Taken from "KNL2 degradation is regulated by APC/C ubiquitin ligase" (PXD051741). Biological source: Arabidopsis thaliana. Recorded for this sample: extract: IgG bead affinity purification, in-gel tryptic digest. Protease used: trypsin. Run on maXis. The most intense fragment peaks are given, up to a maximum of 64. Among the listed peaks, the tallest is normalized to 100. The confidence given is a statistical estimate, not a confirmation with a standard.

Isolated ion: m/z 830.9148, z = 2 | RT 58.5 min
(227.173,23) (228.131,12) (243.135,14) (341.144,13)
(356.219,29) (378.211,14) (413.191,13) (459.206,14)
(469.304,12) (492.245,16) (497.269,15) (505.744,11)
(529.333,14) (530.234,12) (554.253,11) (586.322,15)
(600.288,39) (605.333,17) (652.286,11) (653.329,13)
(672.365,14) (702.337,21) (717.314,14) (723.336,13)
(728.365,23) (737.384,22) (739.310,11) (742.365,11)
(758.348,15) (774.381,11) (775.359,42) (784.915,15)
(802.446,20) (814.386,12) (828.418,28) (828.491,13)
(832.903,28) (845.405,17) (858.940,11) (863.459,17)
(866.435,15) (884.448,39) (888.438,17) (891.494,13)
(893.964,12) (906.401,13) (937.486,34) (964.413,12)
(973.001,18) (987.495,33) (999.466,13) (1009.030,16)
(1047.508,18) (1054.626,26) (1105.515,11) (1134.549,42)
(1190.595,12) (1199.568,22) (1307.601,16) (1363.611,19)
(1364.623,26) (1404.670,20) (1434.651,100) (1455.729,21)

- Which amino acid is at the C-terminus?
  That is lysine (K).

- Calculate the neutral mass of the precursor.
  A neutral mass of 1659.815 Da follows from (m/z − 1.00728) × 2.

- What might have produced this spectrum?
  LLAGGDSYFSENLFK, 99%

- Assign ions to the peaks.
  b_2 227.173; y_6 737.384; y_14^2+ 774.381; y_7-H2O 866.435; y_7 884.448; y_8 1047.508; y_9 1134.549; y_12 1363.611; y_12 isotope 1364.623; y_13 1434.651

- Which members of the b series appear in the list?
  b2.

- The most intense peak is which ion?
  The annotation at m/z 1434.651 is y_13, which stands for the last 13 residues (AGGDSYFSENLFK), charge 1+.